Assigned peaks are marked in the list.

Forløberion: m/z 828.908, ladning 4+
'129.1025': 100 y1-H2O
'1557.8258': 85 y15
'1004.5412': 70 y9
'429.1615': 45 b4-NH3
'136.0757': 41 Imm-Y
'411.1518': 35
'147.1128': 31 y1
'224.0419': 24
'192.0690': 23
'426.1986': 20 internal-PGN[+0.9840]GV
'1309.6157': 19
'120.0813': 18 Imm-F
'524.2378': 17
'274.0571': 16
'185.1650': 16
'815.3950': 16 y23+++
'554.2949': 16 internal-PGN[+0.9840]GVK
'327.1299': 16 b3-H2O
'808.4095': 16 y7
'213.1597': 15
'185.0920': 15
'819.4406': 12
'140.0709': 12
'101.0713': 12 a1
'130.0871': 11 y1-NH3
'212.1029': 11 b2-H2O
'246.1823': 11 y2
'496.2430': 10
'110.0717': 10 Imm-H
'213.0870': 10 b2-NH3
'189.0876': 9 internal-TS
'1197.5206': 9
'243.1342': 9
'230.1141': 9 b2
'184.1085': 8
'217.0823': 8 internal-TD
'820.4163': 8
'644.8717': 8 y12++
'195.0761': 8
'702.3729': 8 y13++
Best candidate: QTDTIYFTSHM[+15.9949]DTVVPGN[+0.9840]GVKPVVENGYVK - 80%

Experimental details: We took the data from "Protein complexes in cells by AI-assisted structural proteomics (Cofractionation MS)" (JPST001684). Organism of origin: Bacillus subtilis subsp. subtilis str. 168. Sample details: strain: 168. The protease here was trypsin. MS/MS acquired on Q Exactive.